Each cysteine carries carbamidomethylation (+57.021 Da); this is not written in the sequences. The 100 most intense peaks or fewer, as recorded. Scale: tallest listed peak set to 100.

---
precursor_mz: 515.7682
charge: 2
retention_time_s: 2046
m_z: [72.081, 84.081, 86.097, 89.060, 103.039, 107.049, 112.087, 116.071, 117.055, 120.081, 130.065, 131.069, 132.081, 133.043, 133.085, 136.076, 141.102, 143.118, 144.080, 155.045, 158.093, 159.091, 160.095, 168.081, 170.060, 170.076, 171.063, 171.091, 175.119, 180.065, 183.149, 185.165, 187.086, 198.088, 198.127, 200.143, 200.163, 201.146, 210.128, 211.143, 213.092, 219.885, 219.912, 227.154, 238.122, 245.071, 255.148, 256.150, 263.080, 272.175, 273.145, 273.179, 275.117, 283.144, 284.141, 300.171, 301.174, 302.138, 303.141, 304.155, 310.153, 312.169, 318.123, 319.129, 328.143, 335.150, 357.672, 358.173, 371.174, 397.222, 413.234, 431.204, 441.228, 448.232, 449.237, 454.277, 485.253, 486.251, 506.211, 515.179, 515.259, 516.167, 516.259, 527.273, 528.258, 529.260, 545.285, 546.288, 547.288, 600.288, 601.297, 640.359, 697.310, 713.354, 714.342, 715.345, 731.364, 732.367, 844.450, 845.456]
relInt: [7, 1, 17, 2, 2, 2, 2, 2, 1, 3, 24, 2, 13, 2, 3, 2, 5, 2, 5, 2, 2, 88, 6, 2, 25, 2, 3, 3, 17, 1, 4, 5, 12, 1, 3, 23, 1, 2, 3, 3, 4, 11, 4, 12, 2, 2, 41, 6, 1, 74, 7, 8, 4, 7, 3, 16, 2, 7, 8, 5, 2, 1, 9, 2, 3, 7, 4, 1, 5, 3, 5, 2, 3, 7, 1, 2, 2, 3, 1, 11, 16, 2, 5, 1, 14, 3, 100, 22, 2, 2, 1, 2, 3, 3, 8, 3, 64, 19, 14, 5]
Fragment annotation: 545.285 y4; 159.091 imm(W); 272.175 a2; 731.364 y5; 546.288 y4 iso1; 732.367 y5 iso1; 86.097 imm(L/I); 175.119 y1; 300.171 b2; 528.258 y4-NH3; 844.450 y6; 318.123 y2-NH3; 273.179 a2 iso1; 714.342 y5-NH3; 273.145 y4++; 448.232 y3; 335.150 y2; 160.095 imm(W) iso1; 845.456 y6 iso1; 371.174 internal PLC; 357.672 y5-NH3++; 183.149 internal PL-CO; 211.143 internal PL; 529.260 y4-NH3 iso1; 397.222 internal LWP; 284.141 internal WP; 715.345 y5-NH3 iso1; 486.251 b3; 158.093 y1-NH3; 112.087 imm(R-NH3); 319.129 y2-NH3 iso1; 301.174 b2 iso1; 431.204 y3-NH3; 133.043 imm(C(cam)); 547.288 y4 iso2; 527.273 y4-H2O; 358.173 y5-NH3++ iso1; 449.237 y3 iso1
Shortlist:
1) WLWPLCR (prob. 99%)
Calculated monoisotopic mass: 1029.5218 Da
Precursor mass error: +0.0 ppm
Matched intensity: 62%
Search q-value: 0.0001
From protein: Cell division control protein 53 (CDC53, Q12018)
Protein positions: 601-607
Protein's organism: Saccharomyces cerevisiae
Observed mass: 1029.522 Da
Order not fixed by the main ion series: none

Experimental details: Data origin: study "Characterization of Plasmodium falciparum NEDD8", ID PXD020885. The biological material was derived from Saccharomyces cerevisiae. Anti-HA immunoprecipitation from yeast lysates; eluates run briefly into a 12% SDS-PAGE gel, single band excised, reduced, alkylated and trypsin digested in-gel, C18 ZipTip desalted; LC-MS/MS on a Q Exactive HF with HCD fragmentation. Recorded for this sample: strain: BY4741; material: anti-HA immunoprecipitate of cell lysate; genotype: rub1 deletion expressing HA-tagged yeast Rub1; treatment: anti-HA immunoprecipitation; medium: YPD; extract: in-gel tryptic digest. Proteins were proteolysed with trypsin. Instrument: Q Exactive HF, HCD.